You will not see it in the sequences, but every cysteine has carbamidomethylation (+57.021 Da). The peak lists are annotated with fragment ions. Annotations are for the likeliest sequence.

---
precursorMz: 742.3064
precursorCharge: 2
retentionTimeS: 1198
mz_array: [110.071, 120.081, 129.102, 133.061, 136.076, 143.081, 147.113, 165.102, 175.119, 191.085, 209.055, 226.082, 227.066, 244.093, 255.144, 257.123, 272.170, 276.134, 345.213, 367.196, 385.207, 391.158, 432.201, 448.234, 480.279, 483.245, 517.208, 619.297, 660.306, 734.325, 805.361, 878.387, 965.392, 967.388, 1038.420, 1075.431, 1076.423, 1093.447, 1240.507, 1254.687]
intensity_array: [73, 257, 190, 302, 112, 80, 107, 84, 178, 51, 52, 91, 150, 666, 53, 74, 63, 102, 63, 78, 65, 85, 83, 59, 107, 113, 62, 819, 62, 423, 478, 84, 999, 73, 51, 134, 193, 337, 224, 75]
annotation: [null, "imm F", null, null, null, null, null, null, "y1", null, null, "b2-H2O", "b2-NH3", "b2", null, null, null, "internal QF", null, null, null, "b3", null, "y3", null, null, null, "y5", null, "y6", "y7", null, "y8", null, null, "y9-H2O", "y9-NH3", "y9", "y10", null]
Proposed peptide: DQFQCADGNCIR
Confidence: very high, 99%
Close rivals: none found
Mods: only the fixed ones; Formula: C58H90N20O22S2; Calculated monoisotopic mass: 1482.5980 Da; Mass error: +0.2 ppm; Intensity explained: 71%; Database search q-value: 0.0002; From protein: Basement membrane-specific heparan sulfate proteoglycan core protein isoform X32 (LOC409722, A0A7M7MMJ1); Residues: 752-763; Species: Apis mellifera; Measured neutral mass: 1482.598 Da

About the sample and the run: The sample derives from Apis mellifera. Enzyme: trypsin. Spectra were acquired on Q Exactive.